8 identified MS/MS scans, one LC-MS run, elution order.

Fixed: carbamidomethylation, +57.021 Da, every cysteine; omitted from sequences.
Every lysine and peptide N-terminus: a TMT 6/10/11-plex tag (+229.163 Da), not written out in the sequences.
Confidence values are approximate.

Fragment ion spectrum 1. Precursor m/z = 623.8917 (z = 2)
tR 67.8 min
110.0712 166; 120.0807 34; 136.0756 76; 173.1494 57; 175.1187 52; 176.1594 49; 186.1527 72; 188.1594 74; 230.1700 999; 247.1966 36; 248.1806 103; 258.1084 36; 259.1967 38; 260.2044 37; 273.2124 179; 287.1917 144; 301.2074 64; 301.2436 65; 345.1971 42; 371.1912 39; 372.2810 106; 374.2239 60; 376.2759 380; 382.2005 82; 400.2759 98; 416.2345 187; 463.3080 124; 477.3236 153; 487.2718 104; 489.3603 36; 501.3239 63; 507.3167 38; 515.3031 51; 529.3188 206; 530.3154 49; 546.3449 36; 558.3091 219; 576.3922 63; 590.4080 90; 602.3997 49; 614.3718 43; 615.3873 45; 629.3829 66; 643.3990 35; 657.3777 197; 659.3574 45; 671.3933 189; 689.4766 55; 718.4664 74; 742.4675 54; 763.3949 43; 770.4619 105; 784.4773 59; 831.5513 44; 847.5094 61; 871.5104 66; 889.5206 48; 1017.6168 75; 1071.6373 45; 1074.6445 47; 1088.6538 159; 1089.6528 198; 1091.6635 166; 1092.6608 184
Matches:
* ADAALISK (prob. 99%)
Fragment assignments:
376.2759	y(1)
463.3080	y(2)
576.3922	y(3)
689.4766	y(4)
831.5513	y(6)
301.2074	b(1)
416.2345	b(2)
487.2718	b(3)
558.3091	b(4)
671.3933	b(5)
784.4773	b(6)
871.5104	b(7)
273.2124	a(1)
530.3154	a(4)
643.3990	a(5)
258.1084	int(DAA)
371.1912	int(DAAL)
230.1700	cleaved tag

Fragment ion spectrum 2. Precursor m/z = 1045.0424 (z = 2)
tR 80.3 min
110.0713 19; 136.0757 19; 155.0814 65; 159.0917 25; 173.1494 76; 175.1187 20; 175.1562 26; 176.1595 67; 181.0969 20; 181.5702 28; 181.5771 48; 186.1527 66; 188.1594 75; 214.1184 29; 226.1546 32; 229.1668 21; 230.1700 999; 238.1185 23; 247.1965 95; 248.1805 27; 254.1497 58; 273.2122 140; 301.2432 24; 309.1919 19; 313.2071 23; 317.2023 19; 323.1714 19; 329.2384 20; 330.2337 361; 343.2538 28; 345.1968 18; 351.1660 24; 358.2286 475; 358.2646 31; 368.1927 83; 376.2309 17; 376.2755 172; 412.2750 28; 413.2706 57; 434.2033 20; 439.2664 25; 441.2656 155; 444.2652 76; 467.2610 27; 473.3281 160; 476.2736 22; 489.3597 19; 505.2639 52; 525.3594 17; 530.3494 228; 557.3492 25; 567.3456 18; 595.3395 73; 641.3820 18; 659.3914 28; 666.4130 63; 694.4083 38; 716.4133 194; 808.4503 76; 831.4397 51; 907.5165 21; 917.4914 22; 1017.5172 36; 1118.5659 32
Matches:
* QM(ox)PGVNVTWDGEGPK (prob. 99%)
Fragment assignments:
376.2755	y(1)
473.3281	y(2)
530.3494	y(3)
659.3914	y(4)
716.4133	y(5)
831.4397	y(6)
1017.5172	y(7)
1118.5659	y(8)
358.2286	b(1)
505.2639	b(2)
358.2646	y(1)-H2O
641.3820	y(4)-H2O
441.2656	b(2)-CH4SO
595.3395	b(4)-CH4SO
694.4083	b(5)-CH4SO
808.4503	b(6)-CH4SO
907.5165	b(7)-CH4SO
330.2337	a(1)
254.1497	int(PGV)
368.1927	int(PGVN)
467.2610	int(PGVNV)
159.0917	immonium W
230.1700	cleaved tag

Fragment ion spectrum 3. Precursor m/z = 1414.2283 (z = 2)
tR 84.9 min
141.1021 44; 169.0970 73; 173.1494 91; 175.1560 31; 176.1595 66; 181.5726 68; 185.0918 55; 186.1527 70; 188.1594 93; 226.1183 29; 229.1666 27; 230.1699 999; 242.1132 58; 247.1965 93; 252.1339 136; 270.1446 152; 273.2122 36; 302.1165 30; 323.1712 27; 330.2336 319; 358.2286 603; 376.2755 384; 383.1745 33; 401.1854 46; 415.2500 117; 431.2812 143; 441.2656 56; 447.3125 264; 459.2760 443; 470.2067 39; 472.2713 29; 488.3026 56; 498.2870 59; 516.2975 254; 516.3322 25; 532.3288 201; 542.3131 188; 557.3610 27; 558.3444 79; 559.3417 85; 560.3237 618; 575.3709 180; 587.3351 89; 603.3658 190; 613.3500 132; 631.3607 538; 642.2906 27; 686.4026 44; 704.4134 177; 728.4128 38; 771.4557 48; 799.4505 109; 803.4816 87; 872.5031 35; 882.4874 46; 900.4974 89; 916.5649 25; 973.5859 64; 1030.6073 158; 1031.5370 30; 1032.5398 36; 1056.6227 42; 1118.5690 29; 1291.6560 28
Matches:
* QTTAPATMSTAASGTTM(ox)GLVEQAK (prob. 98%)
Fragment assignments:
376.2755	y(1)
447.3125	y(2)
575.3709	y(3)
704.4134	y(4)
803.4816	y(5)
916.5649	y(6)
973.5859	y(7)
358.2286	b(1)
459.2760	b(2)
560.3237	b(3)
631.3607	b(4)
728.4128	b(5)
799.4505	b(6)
900.4974	b(7)
1031.5370	b(8)
1118.5690	b(9)
557.3610	y(3)-H2O
558.3444	y(3)-NH3
686.4026	y(4)-H2O
1056.6227	y(8)-CH4SO
441.2656	b(2)-H2O
542.3131	b(3)-H2O
613.3500	b(4)-H2O
882.4874	b(7)-H2O
330.2336	a(1)
431.2812	a(2)
532.3288	a(3)
603.3658	a(4)
771.4557	a(6)
872.5031	a(7)
141.1021	int(AP-CO)
169.0970	int(AP)
252.1339	int(TAP-H2O)
270.1446	int(TAP)
401.1854	int(PATM)
230.1699	cleaved tag
1032.5398	b(8) iso1

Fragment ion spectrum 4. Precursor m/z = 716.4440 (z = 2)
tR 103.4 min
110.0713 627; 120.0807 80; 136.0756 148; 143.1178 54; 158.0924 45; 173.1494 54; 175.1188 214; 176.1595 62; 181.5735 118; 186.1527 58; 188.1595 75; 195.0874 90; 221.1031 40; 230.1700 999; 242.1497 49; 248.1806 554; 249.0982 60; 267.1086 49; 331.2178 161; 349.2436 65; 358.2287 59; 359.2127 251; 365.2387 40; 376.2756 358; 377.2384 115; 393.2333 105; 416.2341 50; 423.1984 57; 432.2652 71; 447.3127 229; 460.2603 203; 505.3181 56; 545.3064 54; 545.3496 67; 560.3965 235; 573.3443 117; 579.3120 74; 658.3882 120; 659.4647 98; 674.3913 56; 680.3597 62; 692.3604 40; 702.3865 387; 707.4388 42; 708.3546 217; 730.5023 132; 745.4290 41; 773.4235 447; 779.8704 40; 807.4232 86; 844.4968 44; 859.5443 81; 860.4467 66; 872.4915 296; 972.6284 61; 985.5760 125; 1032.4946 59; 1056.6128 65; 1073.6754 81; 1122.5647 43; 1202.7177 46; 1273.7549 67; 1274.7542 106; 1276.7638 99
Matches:
* ETLEAVLAK (prob. 99%)
Fragment assignments:
376.2756	y(1)
447.3127	y(2)
560.3965	y(3)
659.4647	y(4)
730.5023	y(5)
859.5443	y(6)
972.6284	y(7)
1073.6754	y(8)
359.2127	b(1)
460.2603	b(2)
573.3443	b(3)
702.3865	b(4)
773.4235	b(5)
872.4915	b(6)
985.5760	b(7)
1056.6128	b(8)
331.2178	a(1)
432.2652	a(2)
545.3496	a(3)
674.3913	a(4)
745.4290	a(5)
844.4968	a(6)
707.4388	parent-H2O 2+
230.1700	cleaved tag

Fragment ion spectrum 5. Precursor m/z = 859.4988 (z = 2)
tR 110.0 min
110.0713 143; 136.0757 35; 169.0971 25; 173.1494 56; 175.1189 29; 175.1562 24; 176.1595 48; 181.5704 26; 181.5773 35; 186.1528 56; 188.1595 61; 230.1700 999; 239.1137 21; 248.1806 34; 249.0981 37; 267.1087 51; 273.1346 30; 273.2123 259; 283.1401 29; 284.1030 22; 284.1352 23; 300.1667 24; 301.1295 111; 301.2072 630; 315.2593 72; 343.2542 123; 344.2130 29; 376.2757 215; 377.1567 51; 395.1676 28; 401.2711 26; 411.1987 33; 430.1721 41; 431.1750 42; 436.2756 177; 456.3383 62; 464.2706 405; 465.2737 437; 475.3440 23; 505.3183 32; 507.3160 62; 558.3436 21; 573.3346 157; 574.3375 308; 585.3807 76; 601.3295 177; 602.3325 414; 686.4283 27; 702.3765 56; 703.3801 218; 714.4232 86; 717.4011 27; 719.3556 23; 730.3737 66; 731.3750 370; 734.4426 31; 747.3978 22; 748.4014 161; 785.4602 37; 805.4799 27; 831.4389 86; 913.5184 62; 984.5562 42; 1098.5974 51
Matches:
* LLEEAQANIMK (prob. 90%)
Fragment assignments:
376.2757	y(1)
507.3160	y(2)
734.4426	y(4)
805.4799	y(5)
343.2542	b(1)
456.3383	b(2)
585.3807	b(3)
714.4232	b(4)
785.4602	b(5)
913.5184	b(6)
984.5562	b(7)
1098.5974	b(8)
315.2593	a(1)
686.4283	a(4)
230.1700	cleaved tag

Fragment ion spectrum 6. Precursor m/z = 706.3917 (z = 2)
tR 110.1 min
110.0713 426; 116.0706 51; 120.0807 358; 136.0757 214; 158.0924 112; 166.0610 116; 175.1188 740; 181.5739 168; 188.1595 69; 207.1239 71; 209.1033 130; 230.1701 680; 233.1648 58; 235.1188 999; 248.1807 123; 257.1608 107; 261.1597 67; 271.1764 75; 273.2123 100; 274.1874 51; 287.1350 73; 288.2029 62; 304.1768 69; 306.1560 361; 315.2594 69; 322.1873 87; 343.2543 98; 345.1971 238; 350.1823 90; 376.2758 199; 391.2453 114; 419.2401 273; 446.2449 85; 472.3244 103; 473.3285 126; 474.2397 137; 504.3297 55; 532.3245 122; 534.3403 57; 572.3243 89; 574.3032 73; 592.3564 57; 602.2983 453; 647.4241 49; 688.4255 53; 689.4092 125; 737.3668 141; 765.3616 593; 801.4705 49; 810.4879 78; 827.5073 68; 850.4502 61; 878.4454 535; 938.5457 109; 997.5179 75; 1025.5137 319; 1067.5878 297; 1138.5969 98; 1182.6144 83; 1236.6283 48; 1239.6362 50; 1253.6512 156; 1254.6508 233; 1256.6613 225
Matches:
* DEQYLFLVR (prob. 99%)
Fragment assignments:
175.1188	y(1)
274.1874	y(2)
534.3403	y(4)
647.4241	y(5)
810.4879	y(6)
938.5457	y(7)
1067.5878	y(8)
345.1971	b(1)
474.2397	b(2)
602.2983	b(3)
765.3616	b(4)
878.4454	b(5)
1025.5137	b(6)
1138.5969	b(7)
158.0924	y(1)-NH3
257.1608	y(2)-NH3
446.2449	a(2)
574.3032	a(3)
737.3668	a(4)
850.4502	a(5)
997.5179	a(6)
233.1648	int(LF-CO)
261.1597	int(LF)
120.0807	immonium F
136.0757	immonium Y
230.1701	cleaved tag

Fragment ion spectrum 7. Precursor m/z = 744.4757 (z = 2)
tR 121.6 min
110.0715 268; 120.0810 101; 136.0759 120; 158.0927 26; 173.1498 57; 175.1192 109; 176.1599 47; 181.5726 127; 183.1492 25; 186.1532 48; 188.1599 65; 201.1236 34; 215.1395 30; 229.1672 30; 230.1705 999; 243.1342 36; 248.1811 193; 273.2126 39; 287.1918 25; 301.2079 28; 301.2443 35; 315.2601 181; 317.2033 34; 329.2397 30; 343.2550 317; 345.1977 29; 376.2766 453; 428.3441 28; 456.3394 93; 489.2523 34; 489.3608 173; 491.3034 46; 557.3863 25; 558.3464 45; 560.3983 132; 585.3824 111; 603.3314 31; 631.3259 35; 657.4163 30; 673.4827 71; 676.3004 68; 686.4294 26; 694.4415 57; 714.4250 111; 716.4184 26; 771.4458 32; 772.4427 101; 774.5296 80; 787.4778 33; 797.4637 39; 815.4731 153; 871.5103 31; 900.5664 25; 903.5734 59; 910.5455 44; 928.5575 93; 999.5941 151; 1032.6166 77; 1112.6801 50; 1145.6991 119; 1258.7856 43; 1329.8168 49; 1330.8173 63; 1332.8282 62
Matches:
* IIEETLALK (prob. 99%)
Fragment assignments:
376.2766	y(1)
489.3608	y(2)
560.3983	y(3)
673.4827	y(4)
774.5296	y(5)
903.5734	y(6)
1032.6166	y(7)
1145.6991	y(8)
343.2550	b(1)
456.3394	b(2)
585.3824	b(3)
714.4250	b(4)
815.4731	b(5)
928.5575	b(6)
999.5941	b(7)
1112.6801	b(8)
797.4637	b(5)-H2O
910.5455	b(6)-H2O
315.2601	a(1)
428.3441	a(2)
557.3863	a(3)
686.4294	a(4)
787.4778	a(5)
900.5664	a(6)
215.1395	int(TL)
243.1342	int(IE)
230.1705	cleaved tag

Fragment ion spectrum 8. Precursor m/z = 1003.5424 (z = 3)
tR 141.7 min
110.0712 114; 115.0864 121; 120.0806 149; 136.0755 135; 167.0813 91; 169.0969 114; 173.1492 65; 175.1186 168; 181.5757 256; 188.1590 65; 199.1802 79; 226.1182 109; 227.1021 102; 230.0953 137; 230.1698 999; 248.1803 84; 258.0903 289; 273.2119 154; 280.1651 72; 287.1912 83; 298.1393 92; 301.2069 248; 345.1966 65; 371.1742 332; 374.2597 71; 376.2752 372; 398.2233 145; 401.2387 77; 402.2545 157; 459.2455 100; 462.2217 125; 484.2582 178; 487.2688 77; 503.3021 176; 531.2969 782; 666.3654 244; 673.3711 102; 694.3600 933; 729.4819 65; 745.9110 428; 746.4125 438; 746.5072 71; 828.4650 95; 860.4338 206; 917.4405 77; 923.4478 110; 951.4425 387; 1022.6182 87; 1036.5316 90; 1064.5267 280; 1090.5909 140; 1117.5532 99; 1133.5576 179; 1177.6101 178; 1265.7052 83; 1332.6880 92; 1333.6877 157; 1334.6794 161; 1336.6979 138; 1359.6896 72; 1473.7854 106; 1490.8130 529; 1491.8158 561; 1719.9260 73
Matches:
* ATEYPCLLILDPQNEFETLRK (prob. 99%)
Fragment assignments:
376.2752	y(1)
746.5072	y(4)
1022.6182	y(6)
1265.7052	y(8)
1490.8130	y(10)
745.9110	y(10) 2+
301.2069	b(1)
402.2545	b(2)
531.2969	b(3)
694.3600	b(4)
951.4425	b(6)
1064.5267	b(7)
1177.6101	b(8)
729.4819	y(4)-NH3
1473.7854	y(10)-NH3
273.2119	a(1)
374.2597	a(2)
503.3021	a(3)
666.3654	a(4)
923.4478	a(6)
1036.5316	a(7)
226.1182	int(PQ)
230.0953	int(PC-CO)
258.0903	int(PC)
371.1742	int(PCL)
484.2582	int(PCLL)
120.0806	immonium F
136.0755	immonium Y
230.1698	cleaved tag
746.4125	y(10) 2+ iso1
1491.8158	y(10) iso1

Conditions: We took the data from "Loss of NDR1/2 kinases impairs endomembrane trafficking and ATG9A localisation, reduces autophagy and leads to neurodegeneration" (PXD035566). Sample origin: Mus musculus. Hippocampus lysis, trypsin digestion, TMT 10-plex labelling, pooling, C18 cleanup, sequential TiO2/Fe-NTA phosphoenrichment (flow-through for total proteome), high-pH reversed-phase fractionation; DDA on Orbitrap Eclipse with HCD MS2 or SPS MS3. The sample: strain: C57BL/6J background; material: hippocampus; time: postnatal day 20; extract: total proteome (phospho-enrichment flow-through), high-pH reversed-phase fraction; tmt mix: 5 control and 5 Ndr1/2 double knockout hippocampi; fraction: high-pH fraction 4. Proteins were digested with trypsin. Instrument = Orbitrap Eclipse; fragmentation = HCD.